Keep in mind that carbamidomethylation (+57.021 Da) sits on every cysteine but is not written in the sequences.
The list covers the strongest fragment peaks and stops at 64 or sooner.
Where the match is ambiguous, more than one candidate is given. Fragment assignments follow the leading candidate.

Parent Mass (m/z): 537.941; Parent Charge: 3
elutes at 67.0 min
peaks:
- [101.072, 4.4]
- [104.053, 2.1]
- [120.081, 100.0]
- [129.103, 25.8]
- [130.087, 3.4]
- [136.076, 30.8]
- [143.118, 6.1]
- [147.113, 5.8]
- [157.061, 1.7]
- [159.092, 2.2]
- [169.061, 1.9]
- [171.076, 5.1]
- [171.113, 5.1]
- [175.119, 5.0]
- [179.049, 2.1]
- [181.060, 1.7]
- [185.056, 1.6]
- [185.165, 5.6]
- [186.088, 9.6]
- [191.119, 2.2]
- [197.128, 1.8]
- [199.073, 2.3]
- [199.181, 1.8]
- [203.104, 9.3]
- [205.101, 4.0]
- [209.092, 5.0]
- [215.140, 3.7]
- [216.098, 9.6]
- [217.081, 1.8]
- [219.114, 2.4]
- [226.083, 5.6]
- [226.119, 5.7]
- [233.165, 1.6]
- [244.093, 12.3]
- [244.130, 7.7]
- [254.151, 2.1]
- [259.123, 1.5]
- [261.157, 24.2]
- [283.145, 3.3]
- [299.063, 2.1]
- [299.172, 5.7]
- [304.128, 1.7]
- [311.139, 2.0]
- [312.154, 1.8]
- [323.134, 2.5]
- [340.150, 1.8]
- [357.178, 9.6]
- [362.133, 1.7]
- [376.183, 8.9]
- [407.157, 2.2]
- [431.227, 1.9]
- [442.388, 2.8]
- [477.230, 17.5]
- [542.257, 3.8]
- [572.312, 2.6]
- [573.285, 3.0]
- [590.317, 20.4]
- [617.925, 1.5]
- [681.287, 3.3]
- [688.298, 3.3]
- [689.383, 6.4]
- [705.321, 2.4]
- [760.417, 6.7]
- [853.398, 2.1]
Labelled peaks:
m/z 147.113: y1 +K
m/z 261.157: y2 +N
m/z 376.183: y3 +D
m/z 477.230: y4 +T
m/z 590.317: y5 +L
m/z 689.383: y6 +V
m/z 760.417: y7 +A
m/z 244.093: b2 +NE
m/z 357.178: b3 +L
m/z 542.257: b5 +GQ
m/z 705.321: b6 +Y
m/z 129.103: y1-H2O
m/z 130.087: y1-NH3
m/z 244.130: y2-NH3
m/z 573.285: y5-NH3
m/z 226.083: b2-H2O
m/z 340.150: b3-NH3
m/z 688.298: b6-NH3
m/z 216.098: a2
m/z 143.118: internal LG-CO
m/z 171.113: internal LG
m/z 186.088: internal GQ
m/z 191.119: internal FA-CO
m/z 197.128: internal LT-H2O
m/z 199.073: internal TD-H2O
m/z 215.140: internal LT
m/z 217.081: internal TD
m/z 219.114: internal FA
m/z 283.145: internal YF-CO
m/z 299.172: internal LGQ
m/z 311.139: internal YF
m/z 101.072: Imm-Q
m/z 120.081: Imm-F
m/z 136.076: Imm-Y
Proposed peptides: {"NELGQYFAVLTDNK": "secure"}
Mods: none
Calculated mass: 1610.7940 Da
Intensity explained: 81%
Backbone bonds with an ion: 11 of 13
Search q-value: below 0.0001
Protein: GMP synthase [glutamine-hydrolyzing] (guaA, A0AAE6M8Q4)
Residues: 428-441
Order taken from the database: N1-E2, G4-Q5

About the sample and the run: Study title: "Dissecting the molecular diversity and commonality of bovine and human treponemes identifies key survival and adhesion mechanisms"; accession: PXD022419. Recorded for this sample: material: cell pellet. Peptides were produced with trypsin as the protease. Source instrument: Q Exactive.